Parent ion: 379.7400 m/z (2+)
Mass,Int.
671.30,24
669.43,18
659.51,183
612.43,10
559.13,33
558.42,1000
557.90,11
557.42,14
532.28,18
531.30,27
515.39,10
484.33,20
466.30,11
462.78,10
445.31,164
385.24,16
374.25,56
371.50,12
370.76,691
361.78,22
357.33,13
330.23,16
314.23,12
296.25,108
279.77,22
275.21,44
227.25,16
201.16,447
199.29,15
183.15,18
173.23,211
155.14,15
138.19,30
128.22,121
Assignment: VTLAVGAK
Confidence in the match: 0.99
Other possibilities: nothing close
Modifications: none
Formula: C34H63N9O10
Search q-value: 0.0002
Observed mass: 757.465 Da
Stretches of unproven order: G6-A7
Fragment assignments: 173.23 -> a2, 201.16 -> b2, 275.21 -> y3, 279.77 -> y6(2+), 296.25 -> b3-18, 370.76 -> precursor-18(2+), 374.25 -> y4, 445.31 -> y5, 484.33 -> b5, 558.42 -> y6, 612.43 -> b7, 659.51 -> y7

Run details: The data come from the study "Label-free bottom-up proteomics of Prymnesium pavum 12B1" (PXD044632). Sample from Prymnesium parvum. Sample conditions: strain: 12B1; material: lyophilized cell pellet; extract: tryptic peptides (urea/SDS lysate). The peptides come from proteins digested with trypsin. Instrument: Orbitrap Fusion, CID. The fragment scans are low resolution (about ±0.5 m/z).